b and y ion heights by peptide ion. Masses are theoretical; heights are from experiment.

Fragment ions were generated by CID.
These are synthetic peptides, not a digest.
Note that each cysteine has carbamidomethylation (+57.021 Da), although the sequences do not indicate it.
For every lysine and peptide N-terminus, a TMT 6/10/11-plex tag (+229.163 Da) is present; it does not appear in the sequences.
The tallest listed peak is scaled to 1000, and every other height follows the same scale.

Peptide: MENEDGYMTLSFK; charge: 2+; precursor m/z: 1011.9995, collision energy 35
361.211 [60] [b1] | 376.276 [170] [y1] | 490.253 [140] [b2] | 523.344 [130] [y2] | 588.320 [10] [y8++] | 604.296 [100] [b3] | 610.376 [290] [y3] | 710.355 [10] [y10++] |
723.460 [120] [y4] | 733.339 [140] [b4] | 824.508 [180] [y5] | 831.898 [100] [y12++] | 848.366 [1000] [b5] | 905.387 [170] [b6] | 955.548 [190] [y6] | 1068.451 [180] [b7] |
1118.612 [50] [y7] | 1175.633 [810] [y8] | 1199.491 [120] [b8] | 1290.660 [110] [y9] | 1300.539 [80] [b9] | 1413.623 [70] [b10] | 1419.703 [70] [y10] | 1500.655 [60] [b11] |
1533.746 [70] [y11] | 1647.723 [30] [b12] | 1662.788 [40] [y12]

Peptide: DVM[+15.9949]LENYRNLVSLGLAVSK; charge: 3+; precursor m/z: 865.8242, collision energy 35
345.197 [200] [b1] | 376.276 [600] [y1] | 463.308 [600] [y2] | 562.376 [600] [y3] | 633.413 [600] [y4] | 746.497 [200] [y5] | 747.385 [200] [b10++] | 796.919 [400] [b11++] |
803.519 [800] [y6] | 825.001 [400] [y13++] | 833.428 [1000] [b5] | 840.435 [200] [b12++] | 882.022 [600] [y14++] | 896.977 [200] [b13++] | 916.603 [200] [y7] | 925.488 [600] [b14++] |
946.544 [200] [y15++] | 982.030 [800] [b15++] | 1003.635 [600] [y8] | 1017.548 [800] [b16++] | 1067.082 [600] [b17++] | 1076.604 [200] [y17++] | 1110.534 [200] [b7] | 1126.138 [400] [y18++]

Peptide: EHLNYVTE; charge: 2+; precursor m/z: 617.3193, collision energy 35
249.108 [150] [y2] | 348.177 [40] [y3] | 359.213 [10] [b1] | 362.203 [290] [b4++] | 443.735 [1000] [b5++] | 493.269 [760] [b6++] | 496.272 [60] [b2] | 511.240 [30] [y4] |
543.793 [520] [b7++] | 609.356 [70] [b3] | 723.399 [120] [b4] | 886.462 [150] [b5] | 985.530 [350] [b6]

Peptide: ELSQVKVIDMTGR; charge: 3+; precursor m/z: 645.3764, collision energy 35
359.213 [40] [b1] | 464.229 [390] [y4] | 472.297 [30] [b2] | 559.329 [20] [b3] | 572.361 [160] [b6++] | 574.837 [40] [y8++] | 579.255 [40] [y5] | 621.895 [150] [b7++] |
624.371 [80] [y9++] | 678.437 [110] [b8++] | 687.387 [40] [b4] | 688.400 [20] [y10++] | 692.340 [40] [y6] | 731.916 [80] [y11++] | 735.950 [1000] [b9++] | 786.456 [30] [b5] |
788.458 [100] [y12++] | 791.408 [40] [y7] | 801.470 [70] [b10++] | 851.994 [40] [b11++] | 880.505 [90] [b12++]

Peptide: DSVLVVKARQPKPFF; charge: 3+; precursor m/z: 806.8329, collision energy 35
313.155 [100] [y2] | 345.197 [100] [b1] | 432.229 [150] [b2] | 531.298 [200] [b3] | 600.392 [200] [b7++] | 610.361 [200] [y8++] | 635.910 [150] [b8++] | 644.382 [250] [b4] |
713.961 [400] [b9++] | 743.450 [1000] [b5] | 767.465 [100] [y4] | 777.990 [300] [b10++] | 788.990 [600] [y9++] | 838.524 [250] [y10++] | 842.518 [100] [b6] | 864.518 [300] [y5] |
888.058 [350] [y11++] | 944.600 [450] [y12++] | 992.577 [100] [y6] | 994.135 [200] [y13++] | 1005.146 [200] [b12++] | 1037.651 [550] [y14++] | 1053.672 [50] [b13++]

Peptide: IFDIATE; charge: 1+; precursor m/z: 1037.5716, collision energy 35
343.254 [70] [b1] | 490.323 [90] [b2] | 605.350 [1000] [b3] | 695.325 [10] [y6] | 718.434 [550] [b4] | 789.471 [610] [b5] | 890.518 [330] [b6]

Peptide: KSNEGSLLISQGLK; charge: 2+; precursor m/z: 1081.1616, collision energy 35
376.276 [310] [y1] | 489.360 [90] [y2] | 546.381 [350] [y3] | 587.428 [390] [b1] | 644.387 [180] [b8++] | 674.460 [220] [b2] | 700.929 [120] [b9++] | 744.445 [80] [b10++] |
761.472 [1000] [y5] | 787.951 [20] [y13++] | 788.503 [230] [b3] | 808.475 [40] [b11++] | 836.985 [110] [b12++] | 874.556 [380] [y6] | 893.527 [100] [b13++] | 917.546 [480] [b4] |
974.567 [170] [b5] | 987.640 [310] [y7] | 1061.599 [140] [b6] | 1100.724 [120] [y8] | 1174.683 [350] [b7] | 1187.756 [80] [y9] | 1244.778 [500] [y10] | 1287.767 [710] [b8] |
1373.820 [130] [y11] | 1400.851 [740] [b9] | 1487.883 [230] [b10] | 1574.895 [280] [y13] | 1615.942 [170] [b11] | 1672.963 [110] [b12] | 1786.047 [210] [b13]

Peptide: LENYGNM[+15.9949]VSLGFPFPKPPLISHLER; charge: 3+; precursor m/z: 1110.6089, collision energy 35
472.297 [100] [b2] | 586.340 [100] [b3] | 641.337 [50] [y5] | 749.403 [100] [b4] | 758.464 [950] [y11++] | 806.425 [100] [b5] | 831.998 [100] [y12++] | 880.525 [1000] [y13++] |
920.468 [150] [b6] | 954.059 [150] [y14++] | 964.557 [50] [y8] | 982.570 [250] [y15++] | 1039.112 [200] [y16++] | 1061.610 [950] [y9] | 1067.503 [450] [b7] | 1082.628 [450] [y17++] |
1135.108 [450] [b16++] | 1166.571 [100] [b8] | 1205.680 [50] [y19++] | 1253.603 [100] [b9] | 1288.703 [50] [b19++] | 1291.212 [100] [y21++] | 1345.245 [50] [b20++] | 1366.687 [100] [b10] |
1372.743 [50] [y22++] | 1388.761 [50] [b21++] | 1418.868 [50] [y10] | 1423.709 [100] [b11] | 1429.765 [100] [y23++] | 1494.286 [150] [y24++] | 1515.921 [350] [y11] | 1570.777 [350] [b12] |
1578.354 [350] [b24++] | 1760.042 [300] [y13] | 1814.898 [100] [b14]

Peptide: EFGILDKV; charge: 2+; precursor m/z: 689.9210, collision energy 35
359.213 [200] [b1] | 475.344 [1000] [y2] | 506.281 [110] [b2] | 563.303 [140] [b3] | 590.371 [110] [y3] | 631.381 [310] [b7++] | 703.455 [150] [y4] | 789.471 [120] [b5] |
816.539 [50] [y5] | 873.561 [150] [y6] | 904.498 [850] [b6] | 1020.629 [210] [y7]

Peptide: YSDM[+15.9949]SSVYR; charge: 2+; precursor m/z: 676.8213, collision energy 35
338.182 [20] [y2] | 393.234 [90] [b1] | 437.251 [20] [y3] | 480.266 [40] [b2] | 524.283 [40] [y4] | 595.292 [1000] [b3] | 611.315 [50] [y5] | 742.328 [30] [b4] |
758.350 [450] [y6] | 829.360 [20] [b5] | 873.377 [20] [y7] | 916.392 [50] [b6] | 960.409 [80] [y8] | 1015.460 [110] [b7] | 1178.524 [90] [b8]

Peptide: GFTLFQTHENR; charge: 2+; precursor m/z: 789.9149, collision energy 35
287.192 [218] [b1] | 289.162 [709] [y2] | 418.204 [127] [y3] | 434.260 [400] [b2] | 535.308 [727] [b3] | 555.263 [400] [y4] | 573.289 [91] [y9++] | 581.316 [236] [b8++] |
645.838 [746] [b9++] | 646.823 [109] [y10++] | 648.392 [836] [b4] | 656.311 [436] [y5] | 702.859 [673] [b10++] | 795.460 [418] [b5] | 923.519 [854] [b6] | 931.438 [1000] [y7] |
1024.567 [764] [b7] | 1044.522 [491] [y8] | 1145.570 [636] [y9] | 1161.625 [236] [b8] | 1290.668 [873] [b9] | 1292.638 [291] [y10] | 1404.711 [491] [b10]

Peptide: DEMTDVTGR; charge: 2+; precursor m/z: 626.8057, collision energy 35
232.140 [10] [y2] | 333.188 [20] [y3] | 345.197 [110] [b1] | 432.257 [810] [y4] | 474.240 [120] [b2] | 547.283 [40] [y5] | 605.280 [240] [b3] | 648.331 [40] [y6] |
706.328 [40] [b4] | 779.372 [130] [y7] | 821.355 [1000] [b5] | 908.414 [140] [y8] | 920.423 [140] [b6] | 1021.471 [60] [b7] | 1078.492 [50] [b8]

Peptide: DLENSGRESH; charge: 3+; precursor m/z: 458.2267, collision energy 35
156.077 [101] [y1] | 243.109 [101] [y2] | 264.630 [11] [y4++] | 336.657 [101] [y6++] | 345.197 [225] [b1] | 372.151 [45] [y3] | 393.678 [337] [y7++] | 501.264 [79] [b7++] |
514.741 [146] [y9++] | 528.253 [281] [y4] | 565.786 [742] [b8++] | 585.274 [225] [y5] | 587.324 [382] [b3] | 609.302 [1000] [b9++] | 672.306 [79] [y6] | 701.367 [90] [b4] |
786.349 [67] [y7] | 788.399 [45] [b5] | 845.420 [11] [b6]